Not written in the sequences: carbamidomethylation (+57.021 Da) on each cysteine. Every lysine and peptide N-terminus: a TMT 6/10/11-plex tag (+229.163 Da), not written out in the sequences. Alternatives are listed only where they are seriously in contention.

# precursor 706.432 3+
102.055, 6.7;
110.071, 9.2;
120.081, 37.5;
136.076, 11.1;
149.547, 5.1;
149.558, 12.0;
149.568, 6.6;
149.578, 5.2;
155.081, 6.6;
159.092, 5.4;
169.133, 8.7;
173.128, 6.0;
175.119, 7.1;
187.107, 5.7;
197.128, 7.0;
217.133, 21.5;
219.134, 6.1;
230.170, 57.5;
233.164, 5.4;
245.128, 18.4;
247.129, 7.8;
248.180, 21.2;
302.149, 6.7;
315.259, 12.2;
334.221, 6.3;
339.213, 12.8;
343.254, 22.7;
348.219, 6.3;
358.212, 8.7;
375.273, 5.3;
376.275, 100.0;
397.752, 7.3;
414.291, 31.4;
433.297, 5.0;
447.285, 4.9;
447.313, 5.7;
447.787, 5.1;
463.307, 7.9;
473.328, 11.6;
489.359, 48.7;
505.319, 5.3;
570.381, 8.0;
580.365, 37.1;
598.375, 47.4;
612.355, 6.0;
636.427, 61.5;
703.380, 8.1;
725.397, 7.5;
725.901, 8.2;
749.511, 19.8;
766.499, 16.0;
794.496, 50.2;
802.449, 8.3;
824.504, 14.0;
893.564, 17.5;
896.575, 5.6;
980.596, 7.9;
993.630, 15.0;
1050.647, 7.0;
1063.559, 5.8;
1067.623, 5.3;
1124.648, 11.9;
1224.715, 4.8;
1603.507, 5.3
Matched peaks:
mz,ion
120.081,imm. F
155.081,internal GP
169.133,internal PV-28
187.107,internal VS
197.128,internal PV
217.133,internal PF-28
230.170,tag ion
245.128,internal PF
302.149,internal GPF
315.259,a1
343.254,b1
358.212,internal PFL
376.275,y1
414.291,b2
489.359,y2
570.381,a4
580.365,b4-18
598.375,b4
636.427,y3
749.511,y4
766.499,a6
794.496,b6
893.564,b7
896.575,y5
980.596,b8
993.630,y6
1050.647,y7
1067.623,b9
1124.648,b10
1224.715,y9
Top candidate: IAPSPVVSSGPFLFIK
Reliability: 99%
Lower-ranked matches: none
Modified residues: only the fixed ones
Formula: C97[13C]8H167N19[15N]2O24
Theoretical neutral mass: 2116.2702 Da
Bond coverage: 13 of 15
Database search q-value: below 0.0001
Observed mass: 2116.274 Da
Order not fixed by the main ion series: P3-S4, P5-V6

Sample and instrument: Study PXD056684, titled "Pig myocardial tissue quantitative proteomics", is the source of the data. Taxonomy: Sus scrofa domesticus. Recorded for this sample: strain: Large White; material: myocardial tissue. For digestion, trypsin was used. Instrument = Orbitrap Fusion; fragmentation = HCD.